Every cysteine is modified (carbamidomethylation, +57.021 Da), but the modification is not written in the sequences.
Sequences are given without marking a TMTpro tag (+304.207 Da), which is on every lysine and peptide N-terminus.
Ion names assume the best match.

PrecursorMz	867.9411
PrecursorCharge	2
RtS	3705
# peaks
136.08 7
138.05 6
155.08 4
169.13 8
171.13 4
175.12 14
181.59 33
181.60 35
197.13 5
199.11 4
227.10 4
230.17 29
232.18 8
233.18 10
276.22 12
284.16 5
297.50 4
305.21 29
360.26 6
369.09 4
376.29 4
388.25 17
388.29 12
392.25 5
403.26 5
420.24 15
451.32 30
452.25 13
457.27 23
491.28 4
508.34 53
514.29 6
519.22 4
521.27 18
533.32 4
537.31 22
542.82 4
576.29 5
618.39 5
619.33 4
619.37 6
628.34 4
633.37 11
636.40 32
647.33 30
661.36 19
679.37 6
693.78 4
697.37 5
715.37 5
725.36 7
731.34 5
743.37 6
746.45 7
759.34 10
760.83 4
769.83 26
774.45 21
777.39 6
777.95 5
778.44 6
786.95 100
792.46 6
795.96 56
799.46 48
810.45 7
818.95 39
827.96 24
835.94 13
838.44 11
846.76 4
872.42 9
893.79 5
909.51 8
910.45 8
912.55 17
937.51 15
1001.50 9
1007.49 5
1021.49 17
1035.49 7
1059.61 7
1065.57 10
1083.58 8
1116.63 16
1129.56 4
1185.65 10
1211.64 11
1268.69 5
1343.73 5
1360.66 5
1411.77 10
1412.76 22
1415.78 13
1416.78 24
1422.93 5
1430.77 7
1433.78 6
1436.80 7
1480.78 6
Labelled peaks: y1 451.32, y2 508.34, y3 636.40, y4 799.46, y5 912.55, y6 1059.61, y7 1116.63, b1 452.25, y3-H2O 618.39, y3-NH3 619.37, y8-H3PO4 1185.65, b2-H3PO4 521.27, b4-H3PO4 725.36, b4-CH4SO 759.34, b5-H3PO4 838.44, b5-CH4SO 872.42, b6-H3PO4 1001.50, b6-CH4SO 1035.49, b7-H3PO4 1129.56, prec-H3PO4 2+ 818.95, prec-CH4SO 2+ 835.94, immonium Y 136.08, whole tag 305.21
Candidate: M[+15.9949]S[+79.9663]GFIYQGK [very strong]
Modifications: oxidation on M1 and phosphorylation on S2; Calculated mass: 1733.8709 Da; Mass error: -1.9 ppm; Backbone bonds with an ion: 8 of 8; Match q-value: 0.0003; Protein's organism: Mus musculus; Precursor neutral mass: 1733.868 Da

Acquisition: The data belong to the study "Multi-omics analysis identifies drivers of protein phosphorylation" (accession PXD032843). Sample source (organism): Mus musculus. Sample conditions: strain: Collaborative Cross strains (mixed in multiplex); material: heart; treatment: fasted 6 hours; extract: Fe-NTA phosphopeptide enrichment; multiplexed samples: male and female mice of 58 Collaborative Cross strains plus pooled reference. Proteolysis was carried out with trypsin. Peptides were fragmented with HCD.